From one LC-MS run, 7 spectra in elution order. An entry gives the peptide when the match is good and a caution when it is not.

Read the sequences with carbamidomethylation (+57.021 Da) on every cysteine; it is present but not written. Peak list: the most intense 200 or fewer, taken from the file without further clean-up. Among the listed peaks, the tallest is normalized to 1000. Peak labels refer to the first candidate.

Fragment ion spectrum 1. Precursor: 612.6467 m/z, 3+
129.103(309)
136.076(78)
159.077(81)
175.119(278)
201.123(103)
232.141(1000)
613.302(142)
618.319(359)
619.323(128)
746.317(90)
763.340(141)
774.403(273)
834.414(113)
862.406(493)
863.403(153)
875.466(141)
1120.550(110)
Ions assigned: y1 +R = 175.119 | y2 +G = 232.141 | y6 = 618.319 | y8 +GV = 774.403 | y9 +T = 875.466 | b7 = 763.340 | b8 +V = 862.406 | b7-NH3 = 746.317 | a8 = 834.414 | int(TG) = 159.077 | int(VT) = 201.123 | Y immonium = 136.076 | y6 M+1 = 619.323 | b8 M+1 = 863.403
Candidate peptides: {"SRPYGDSVVTGVGTIN[+0.9840]GR": "90%"}
Molecular formula: C77H126N24O28 | Calculated mass: 1834.9173 Da | Intensity explained: 86%

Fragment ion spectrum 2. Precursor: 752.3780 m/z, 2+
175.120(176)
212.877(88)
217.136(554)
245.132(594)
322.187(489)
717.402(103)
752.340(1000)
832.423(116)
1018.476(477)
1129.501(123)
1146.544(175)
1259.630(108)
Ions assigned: y1 +R = 175.120 | y6 = 717.402 | y7 +D = 832.423 | y9 +GE = 1018.476 | y10 +Q = 1146.544 | y11 +I = 1259.630 | b2 +ML = 245.132 | a2 = 217.136
Candidate peptides: {"MLIQGEDAQ[+0.9840]QTIR": "50%", "MLIQGEDAQQ[+0.9840]TIR": "45%"}
Localization is not certain.

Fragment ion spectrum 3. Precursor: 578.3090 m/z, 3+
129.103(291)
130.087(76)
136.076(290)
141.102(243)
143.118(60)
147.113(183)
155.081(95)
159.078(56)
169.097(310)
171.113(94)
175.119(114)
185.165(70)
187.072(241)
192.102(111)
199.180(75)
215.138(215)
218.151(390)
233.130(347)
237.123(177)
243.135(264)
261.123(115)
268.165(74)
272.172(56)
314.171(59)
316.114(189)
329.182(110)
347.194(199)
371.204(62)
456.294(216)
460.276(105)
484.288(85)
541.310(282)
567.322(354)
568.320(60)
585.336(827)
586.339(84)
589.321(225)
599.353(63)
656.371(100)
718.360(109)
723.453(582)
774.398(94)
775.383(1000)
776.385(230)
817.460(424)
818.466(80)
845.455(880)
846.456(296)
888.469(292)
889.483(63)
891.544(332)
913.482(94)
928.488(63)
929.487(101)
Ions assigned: y1 +K = 147.113 | y2 +A = 218.151 | y3 +E = 347.194 | y4 +I = 460.276 | y5 +E = 589.321 | y6 +Q[+0.9840] = 718.360 | y7 +G = 775.383 | y8 +L = 888.469 | b3 +VRD = 371.204 | b4 +L = 484.288 | b5 +T = 585.336 | b7 +PY = 845.455 | y1-H2O = 129.103 | y1-NH3 = 130.087 | y3-H2O = 329.182 | b5-H2O = 567.322 | a4 = 456.294 | a7 = 817.460 | int(LG-CO) = 143.118 | int(GQ[+0.9840]-CO) = 159.078 | int(LG) = 171.113 | int(GQ[+0.9840]) = 187.072 | int(LT) = 215.138 | int(PY-CO) = 233.130 | int(EI) = 243.135 | int(PY) = 261.123 | int(IEA) = 314.171 | int(GQ[+0.9840]E) = 316.114 | Y immonium = 136.076 | b5 M+1 = 586.339 | y7 M+1 = 776.385 | a7 M+1 = 818.466 | b7 M+1 = 846.456
Candidate peptides: {"VRDLTPYLGQ[+0.9840]EIEAK": "99%"}
Molecular formula: C77H125N19O26 | Calculated mass: 1731.9043 Da | Intensity explained: 73%

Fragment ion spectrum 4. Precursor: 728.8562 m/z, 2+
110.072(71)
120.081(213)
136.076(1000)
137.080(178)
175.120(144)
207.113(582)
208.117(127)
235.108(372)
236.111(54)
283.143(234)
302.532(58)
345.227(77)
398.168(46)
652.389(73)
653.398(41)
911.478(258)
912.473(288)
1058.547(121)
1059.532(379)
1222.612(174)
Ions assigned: y1 +R = 175.120 | y3 +GL = 345.227 | y6 +AHV = 652.389 | y9 +GSD = 911.478 | y10 +F = 1058.547 | b2 +SF = 235.108 | b3 +Y = 398.168 | a2 = 207.113 | H immonium = 110.072 | F immonium = 120.081 | Y immonium = 136.076 | Y immonium M+1 = 137.080 | a2 M+1 = 208.117 | b2 M+1 = 236.111 | y6 M+1 = 653.398 | y9 M+1 = 912.473
Candidate peptides: {"SFYFGSDAHVGLR via the M+1 peak": "99%"}
Molecular formula: C67H94N18O19 | Calculated mass: 1454.6943 Da | Intensity explained: 81%

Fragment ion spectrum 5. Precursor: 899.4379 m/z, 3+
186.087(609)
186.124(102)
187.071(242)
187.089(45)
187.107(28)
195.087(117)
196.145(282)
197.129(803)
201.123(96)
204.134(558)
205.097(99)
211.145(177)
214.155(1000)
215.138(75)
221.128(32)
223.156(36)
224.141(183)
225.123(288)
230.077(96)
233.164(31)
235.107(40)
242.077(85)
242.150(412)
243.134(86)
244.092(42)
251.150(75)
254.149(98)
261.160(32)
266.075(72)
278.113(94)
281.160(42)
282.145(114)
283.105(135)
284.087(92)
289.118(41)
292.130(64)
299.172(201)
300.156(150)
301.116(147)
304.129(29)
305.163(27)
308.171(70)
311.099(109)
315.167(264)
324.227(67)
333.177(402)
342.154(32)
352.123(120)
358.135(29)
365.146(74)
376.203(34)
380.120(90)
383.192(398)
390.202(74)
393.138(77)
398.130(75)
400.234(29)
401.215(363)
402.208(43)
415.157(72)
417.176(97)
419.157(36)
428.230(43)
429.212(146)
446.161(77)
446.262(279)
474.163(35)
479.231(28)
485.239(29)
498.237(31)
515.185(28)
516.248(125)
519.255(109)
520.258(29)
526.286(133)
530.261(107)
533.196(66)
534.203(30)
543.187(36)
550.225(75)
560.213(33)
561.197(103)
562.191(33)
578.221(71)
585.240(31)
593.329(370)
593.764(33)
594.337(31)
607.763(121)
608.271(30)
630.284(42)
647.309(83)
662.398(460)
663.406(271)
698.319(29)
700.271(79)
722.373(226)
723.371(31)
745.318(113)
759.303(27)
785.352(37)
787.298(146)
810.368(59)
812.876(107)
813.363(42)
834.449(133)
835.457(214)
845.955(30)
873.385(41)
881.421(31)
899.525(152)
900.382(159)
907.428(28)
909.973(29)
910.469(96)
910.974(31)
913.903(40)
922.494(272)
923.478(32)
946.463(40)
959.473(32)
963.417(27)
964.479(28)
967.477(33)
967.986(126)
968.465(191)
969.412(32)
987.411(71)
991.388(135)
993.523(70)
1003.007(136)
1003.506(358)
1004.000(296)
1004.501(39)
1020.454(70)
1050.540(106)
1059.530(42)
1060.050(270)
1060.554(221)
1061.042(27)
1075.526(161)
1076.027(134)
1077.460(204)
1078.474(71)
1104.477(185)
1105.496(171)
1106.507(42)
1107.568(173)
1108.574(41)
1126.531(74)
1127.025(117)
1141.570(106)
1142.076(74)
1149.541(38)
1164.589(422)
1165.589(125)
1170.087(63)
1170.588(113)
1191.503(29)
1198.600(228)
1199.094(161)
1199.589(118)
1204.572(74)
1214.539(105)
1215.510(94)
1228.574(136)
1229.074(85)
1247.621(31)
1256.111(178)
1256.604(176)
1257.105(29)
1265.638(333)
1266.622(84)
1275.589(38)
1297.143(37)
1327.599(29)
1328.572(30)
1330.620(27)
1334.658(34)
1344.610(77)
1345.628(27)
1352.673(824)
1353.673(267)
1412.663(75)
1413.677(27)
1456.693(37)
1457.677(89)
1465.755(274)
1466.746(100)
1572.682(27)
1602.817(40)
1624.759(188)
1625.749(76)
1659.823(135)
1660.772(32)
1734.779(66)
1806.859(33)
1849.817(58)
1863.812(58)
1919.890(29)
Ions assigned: y6 = 662.398 | y8 +GD = 834.449 | y15^2 = 845.955 | y16^2 +E = 910.469 | y17^2 +D = 967.986 | y18^2 +A = 1003.506 | y19^2 +I = 1060.050 | y20^2 +Y = 1141.570 | y21^2 +G = 1170.087 | y22^2 +G = 1198.600 | y23^2 +D = 1256.111 | b2 +NA = 186.087 | b3 +D = 301.116 | b4 +G = 358.135 | b5 +G = 415.157 | b6 +Y = 578.221 | b18 = 1919.890 | y2-NH3 = 305.163 | y3-NH3 = 376.203 | y9-NH3 = 946.463 | y13-NH3^2 = 722.373 | y17-NH3^2 = 959.473 | b3-H2O = 283.105 | b3-NH3 = 284.087 | b5-NH3 = 398.130 | b6-H2O = 560.213 | b6-NH3 = 561.197 | b8-NH3 = 745.318 | a6 = 550.225 | b2 M+1 = 187.089 | y6 M+1 = 663.406 | y16^2 M+1 = 910.974 | y18^2 M+1 = 1004.000 | y18^2 M+2 = 1004.501 | y19^2 M+1 = 1060.554 | y20^2 M+1 = 1142.076 | y21^2 M+1 = 1170.588 | y22^2 M+1 = 1199.094 | y22^2 M+2 = 1199.589 | y23^2 M+1 = 1256.604 | y23^2 M+2 = 1257.105
Candidate peptides: {"NADGGYIADEQ[+0.9840]TLDRIEGDGLVAFR": "75%"}

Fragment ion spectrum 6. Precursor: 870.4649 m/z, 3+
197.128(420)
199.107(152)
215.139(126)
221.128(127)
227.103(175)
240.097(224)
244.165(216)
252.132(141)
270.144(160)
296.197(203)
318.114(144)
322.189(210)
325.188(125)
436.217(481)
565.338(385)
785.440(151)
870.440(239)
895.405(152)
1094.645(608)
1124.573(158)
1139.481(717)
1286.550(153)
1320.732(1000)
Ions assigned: y2 +PK = 244.165 | y7 = 785.440 | y10 +PVI = 1094.645 | y12 +PE = 1320.732 | b2 +PT = 199.107 | b3 +A = 270.144 | b6 +PVV = 565.338 | b3-H2O = 252.132 | b11-H2O = 1124.573 | int(PV) = 197.128 | int(PE) = 227.103 | int(PVV) = 296.197
Candidate peptides: {"PTAPVVLESM[+15.9949]TFPEPVIEVAIEPK": "90%"}
Molecular formula: C120H193N25O37S | Calculated mass: 2608.3710 Da | Intensity explained: 58%

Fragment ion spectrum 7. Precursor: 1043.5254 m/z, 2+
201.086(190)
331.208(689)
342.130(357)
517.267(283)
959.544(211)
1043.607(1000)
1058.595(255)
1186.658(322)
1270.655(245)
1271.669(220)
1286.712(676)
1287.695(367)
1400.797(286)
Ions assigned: y3 +GVR = 331.208 | y5 +AD = 517.267 | y10 = 1058.595 | y11 +Q = 1186.658 | y12 +T = 1287.695 | y13 +L = 1400.797 | y12-NH3 = 1270.655 | int(PED) = 342.130 | y12-NH3 M+1 = 1271.669
Candidate peptides: {"DASPEDALTQVQ[+0.9840]TLVADGVR": "80%"}

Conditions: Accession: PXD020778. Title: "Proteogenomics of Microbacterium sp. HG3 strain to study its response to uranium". Sample origin: Microbacterium sp. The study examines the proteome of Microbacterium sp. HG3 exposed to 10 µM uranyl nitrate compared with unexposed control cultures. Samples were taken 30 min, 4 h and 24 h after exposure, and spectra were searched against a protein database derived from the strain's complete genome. Proteins were separated by SDS-PAGE, gel bands were excised and digested with trypsin, and peptides were analysed by nanoLC-MS/MS with a 180-min gradient on a Q Exactive HF. Recorded for this sample: strain: HG3. The enzyme used for digestion was trypsin. Run on Q Exactive HF.